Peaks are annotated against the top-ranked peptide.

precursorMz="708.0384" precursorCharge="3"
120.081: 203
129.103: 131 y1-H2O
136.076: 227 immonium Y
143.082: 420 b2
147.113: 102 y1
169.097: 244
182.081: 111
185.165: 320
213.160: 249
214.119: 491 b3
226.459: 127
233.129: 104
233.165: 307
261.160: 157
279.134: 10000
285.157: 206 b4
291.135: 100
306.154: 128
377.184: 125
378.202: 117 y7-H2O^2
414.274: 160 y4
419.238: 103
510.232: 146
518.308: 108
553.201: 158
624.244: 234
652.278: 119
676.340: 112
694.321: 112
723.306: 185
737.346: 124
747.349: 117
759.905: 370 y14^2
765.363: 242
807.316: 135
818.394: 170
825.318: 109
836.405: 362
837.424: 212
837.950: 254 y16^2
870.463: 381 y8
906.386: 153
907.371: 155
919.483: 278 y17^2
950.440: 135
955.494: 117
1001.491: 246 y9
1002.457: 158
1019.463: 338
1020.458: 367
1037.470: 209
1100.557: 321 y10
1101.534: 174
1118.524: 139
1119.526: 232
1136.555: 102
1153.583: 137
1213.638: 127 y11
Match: AAAAYGVPAHIVMPEETPAVK
Probability correct: 99%
Formula: C96H152N24O28S
Calculated monoisotopic mass: 2121.0929 Da
Mass error: +0.2 ppm
Intensity explained: 18%
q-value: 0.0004
Neutral mass: 2121.093 Da
Termini: one end was not made by the enzyme
Order taken from the database: G6-V7, P8-H10, P14-T17, P18-V20

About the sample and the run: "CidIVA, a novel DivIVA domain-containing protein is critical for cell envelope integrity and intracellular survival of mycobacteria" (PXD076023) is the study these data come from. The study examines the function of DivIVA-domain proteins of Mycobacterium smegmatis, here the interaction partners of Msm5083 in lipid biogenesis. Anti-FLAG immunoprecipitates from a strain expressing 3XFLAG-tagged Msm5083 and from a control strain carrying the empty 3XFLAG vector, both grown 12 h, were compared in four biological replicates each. Proteolysis was carried out with trypsin. The instrument was orbitrap, and the fragmentation method was HCD.